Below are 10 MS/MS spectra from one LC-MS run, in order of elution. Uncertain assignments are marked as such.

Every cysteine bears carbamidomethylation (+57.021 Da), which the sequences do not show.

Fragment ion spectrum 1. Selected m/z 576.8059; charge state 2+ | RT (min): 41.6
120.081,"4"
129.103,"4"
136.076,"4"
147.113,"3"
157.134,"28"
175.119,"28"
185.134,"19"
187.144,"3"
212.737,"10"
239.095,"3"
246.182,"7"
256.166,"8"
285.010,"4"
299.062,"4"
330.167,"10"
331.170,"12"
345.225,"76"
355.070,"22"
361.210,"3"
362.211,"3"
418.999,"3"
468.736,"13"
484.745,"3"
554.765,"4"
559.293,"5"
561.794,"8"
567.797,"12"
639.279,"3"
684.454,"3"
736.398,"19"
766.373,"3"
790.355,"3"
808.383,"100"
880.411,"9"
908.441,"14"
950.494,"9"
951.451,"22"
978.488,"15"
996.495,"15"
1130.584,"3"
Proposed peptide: unassigned

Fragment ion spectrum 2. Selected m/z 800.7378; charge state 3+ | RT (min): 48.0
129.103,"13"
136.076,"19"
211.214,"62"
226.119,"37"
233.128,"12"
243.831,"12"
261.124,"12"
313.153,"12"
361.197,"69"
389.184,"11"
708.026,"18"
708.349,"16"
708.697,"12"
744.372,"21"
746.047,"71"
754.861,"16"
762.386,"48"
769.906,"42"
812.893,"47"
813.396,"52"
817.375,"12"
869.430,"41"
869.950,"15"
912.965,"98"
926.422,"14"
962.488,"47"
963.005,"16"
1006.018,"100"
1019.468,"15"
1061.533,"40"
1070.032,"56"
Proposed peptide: YPQSVSIHAEQFRPTPAEWR as its M+1 isotope (90%)
Modified residues: none; Bond coverage: 9 of 19; Species: Brucella abortus
Matched peaks: 136.076 [imm(Y)]; 226.119 [int. PQ]; 233.128 [a2]; 261.124 [b2]; 313.153 [int. PQS]; 361.197 [y2]; 389.184 [b3]; 744.372 [y12^2]; 746.047 [y19^3]; 812.893 [y13^2]; 813.396 [y13^2 M+1]; 869.430 [y14^2]; 912.965 [y15^2]; 962.488 [y16^2]; 1006.018 [y17^2]; 1061.533 [y18-NH3^2]; 1070.032 [y18^2]

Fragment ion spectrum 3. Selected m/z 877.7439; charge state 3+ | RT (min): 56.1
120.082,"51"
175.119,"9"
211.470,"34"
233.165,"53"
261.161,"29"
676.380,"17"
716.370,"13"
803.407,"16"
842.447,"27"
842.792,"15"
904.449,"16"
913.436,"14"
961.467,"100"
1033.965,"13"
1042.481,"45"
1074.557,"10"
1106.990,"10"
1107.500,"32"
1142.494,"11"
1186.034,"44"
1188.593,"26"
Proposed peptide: FLSAEGSDCGIANVNIGTSGAEIGGGR with a sodium ion in place of a proton (+21.982 Da) (unlocalised) (40%); else anything else (60%)
Matched peaks: 120.082 [imm(F)]; 175.119 [y1]; 233.165 [a2]; 261.161 [b2]; 716.370 [y8]; 803.407 [y9]; 904.449 [y10]; 961.467 [y11]; 1033.965 [y22-NH3^2]; 1042.481 [y22^2]; 1074.557 [y12]; 1106.990 [y23^2]; 1142.494 [y24^2]; 1186.034 [y25^2]; 1188.593 [y13]

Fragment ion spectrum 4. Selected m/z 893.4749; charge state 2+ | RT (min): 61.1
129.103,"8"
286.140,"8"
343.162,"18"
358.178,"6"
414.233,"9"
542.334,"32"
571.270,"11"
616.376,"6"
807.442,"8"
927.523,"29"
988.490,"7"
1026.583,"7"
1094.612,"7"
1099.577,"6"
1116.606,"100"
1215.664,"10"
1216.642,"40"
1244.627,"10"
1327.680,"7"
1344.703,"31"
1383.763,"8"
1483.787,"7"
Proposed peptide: GDLGVEVPLENVPGIQK, carrying a sodium ion in place of a proton (+21.982 Da) at an undetermined site (40%); else anything else (60%)
Matched peaks: 129.103 [y1-H2O]; 286.140 [b3]; 343.162 [b4]; 542.334 [y5]; 571.270 [b6]; 807.442 [y15^2]; 1099.577 [y10-NH3]; 1116.606 [y10]; 1215.664 [y11]; 1244.627 [b12]; 1327.680 [y12-NH3]; 1344.703 [y12]; 1483.787 [y14-NH3]

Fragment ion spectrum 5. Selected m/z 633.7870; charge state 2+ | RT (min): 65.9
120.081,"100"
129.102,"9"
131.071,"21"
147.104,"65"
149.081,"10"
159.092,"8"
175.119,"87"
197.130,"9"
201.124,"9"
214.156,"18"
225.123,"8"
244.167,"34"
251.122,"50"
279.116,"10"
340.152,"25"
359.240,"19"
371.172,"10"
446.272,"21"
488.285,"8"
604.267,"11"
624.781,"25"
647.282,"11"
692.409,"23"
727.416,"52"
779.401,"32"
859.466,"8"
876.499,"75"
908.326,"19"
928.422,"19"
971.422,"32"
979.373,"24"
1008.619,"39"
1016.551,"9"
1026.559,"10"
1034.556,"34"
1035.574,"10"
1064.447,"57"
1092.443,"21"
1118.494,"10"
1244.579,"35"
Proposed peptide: MFAFMEEAIR with a sodium ion in place of a proton (+21.982 Da); the site is not settled (90%)
Species: Brucella abortus
Matched peaks: 120.081 [imm(F)]; 175.119 [y1]; 251.122 [a2]; 279.116 [b2]; 359.240 [y3]; 488.285 [y4]; 624.781 [parent-H2O^2]; 908.326 [b7]; 971.422 [y8-NH3]; 979.373 [b8]; 1092.443 [b9]; 1118.494 [y9-NH3]

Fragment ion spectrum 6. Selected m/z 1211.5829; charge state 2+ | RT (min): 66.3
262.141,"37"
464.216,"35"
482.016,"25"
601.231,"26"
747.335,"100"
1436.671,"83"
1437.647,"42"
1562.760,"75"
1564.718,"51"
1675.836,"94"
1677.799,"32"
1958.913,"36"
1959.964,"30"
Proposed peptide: ALTWDGTIGAPATVGEIPADMADK with a sodium ion in place of a proton (+21.982 Da); the site is not settled (40%); else anything else (60%)
Matched peaks: 262.141 [y2]; 464.216 [y4]; 601.231 [int. PADMAD]; 747.335 [y7]; 1436.671 [y14]; 1562.760 [b16]; 1564.718 [y16]; 1675.836 [b17]; 1677.799 [y17]; 1958.913 [b20]

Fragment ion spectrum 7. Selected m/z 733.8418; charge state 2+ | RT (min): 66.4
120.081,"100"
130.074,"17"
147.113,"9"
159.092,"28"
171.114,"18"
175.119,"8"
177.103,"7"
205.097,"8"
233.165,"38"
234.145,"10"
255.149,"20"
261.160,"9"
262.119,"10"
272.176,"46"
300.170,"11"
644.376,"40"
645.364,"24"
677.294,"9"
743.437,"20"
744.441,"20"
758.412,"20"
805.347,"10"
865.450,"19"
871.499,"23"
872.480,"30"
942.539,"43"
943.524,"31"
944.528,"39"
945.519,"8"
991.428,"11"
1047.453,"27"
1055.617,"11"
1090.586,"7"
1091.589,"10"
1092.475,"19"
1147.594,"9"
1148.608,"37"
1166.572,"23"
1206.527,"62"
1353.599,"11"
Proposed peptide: LFNTWYAEWSK with a sodium ion in place of a proton (+21.982 Da) (unlocalised) (90%)
Species: Brucella abortus
Matched peaks: 120.081 [imm(F)]; 147.113 [y1]; 159.092 [imm(W)]; 233.165 [a2]; 234.145 [y2]; 261.160 [b2]; 677.294 [y10^2]; 805.347 [y6]; 991.428 [y7]; 1047.453 [b8]; 1092.475 [y8]; 1206.527 [y9]; 1353.599 [y10]

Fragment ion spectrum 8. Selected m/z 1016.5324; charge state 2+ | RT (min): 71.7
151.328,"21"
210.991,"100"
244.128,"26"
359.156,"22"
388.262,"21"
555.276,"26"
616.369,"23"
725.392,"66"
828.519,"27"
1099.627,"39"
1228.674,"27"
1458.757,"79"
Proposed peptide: DKDTLTEEGVDLVIDQLK as its M+1 isotope (90%)
Modified residues: none; Bond coverage: 8 of 17; Species: Brucella abortus
Matched peaks: 244.128 [b2]; 359.156 [b3]; 388.262 [y3]; 555.276 [b5-H2O]; 616.369 [y5]; 828.519 [y7]; 1099.627 [y10]; 1228.674 [y11]; 1458.757 [y13]

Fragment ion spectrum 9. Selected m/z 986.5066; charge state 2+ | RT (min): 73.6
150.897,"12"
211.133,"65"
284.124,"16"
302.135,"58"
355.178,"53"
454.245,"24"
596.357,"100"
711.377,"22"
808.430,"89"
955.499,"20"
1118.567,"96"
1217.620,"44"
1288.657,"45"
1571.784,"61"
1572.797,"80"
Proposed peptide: VSDVPWAVYFPN(+0.98)GGPLPR (98%)
Modified residues: deamidation on N12; Precursor mass error: +4.9 ppm; Bond coverage: 9 of 17; Species: Brucella abortus
Matched peaks: 284.124 [b3-H2O]; 302.135 [b3]; 355.178 [int. PWA]; 454.245 [int. VPWA]; 596.357 [y6]; 711.377 [y7]; 808.430 [y8]; 955.499 [y9]; 1118.567 [y10]; 1217.620 [y11]; 1288.657 [y12]; 1571.784 [y14]; 1572.797 [y14 M+1]

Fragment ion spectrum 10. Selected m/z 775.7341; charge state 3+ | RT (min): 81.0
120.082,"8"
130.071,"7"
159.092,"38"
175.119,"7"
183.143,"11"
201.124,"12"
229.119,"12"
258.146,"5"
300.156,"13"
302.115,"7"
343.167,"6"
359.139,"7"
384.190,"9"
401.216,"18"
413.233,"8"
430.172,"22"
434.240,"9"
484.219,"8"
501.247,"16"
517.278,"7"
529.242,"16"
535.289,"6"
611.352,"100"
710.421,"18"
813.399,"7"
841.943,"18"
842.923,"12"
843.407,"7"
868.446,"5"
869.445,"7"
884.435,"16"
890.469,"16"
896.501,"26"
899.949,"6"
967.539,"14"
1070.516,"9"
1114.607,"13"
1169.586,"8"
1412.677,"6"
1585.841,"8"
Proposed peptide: AGWDVPPPAATM(+15.99)FAWVPIPER as its M+1 isotope (75%); else AGWDVP(+15.99)PPAATMFAWVPIPER as its M+1 isotope (10%); else anything else (15%)
Species: Brucella abortus
Matched peaks (first sequence): 120.082 [imm(F)]; 159.092 [imm(W)]; 175.119 [y1]; 302.115 [int. WD]; 384.190 [y3-NH3]; 401.216 [y3]; 430.172 [b4]; 434.240 [int. PPPAA]; 501.247 [a5]; 529.242 [b5]; 535.289 [int. PPPAAT]; 611.352 [y5]; 710.421 [y6]; 896.501 [y7]; 967.539 [y8]; 1114.607 [y9]

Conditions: The sample originates from Brucella abortus. Conditions of this sample: strain: 104-M; material: cells. Peptides were generated by digestion with trypsin. For these measurements the instrument was Q Exactive.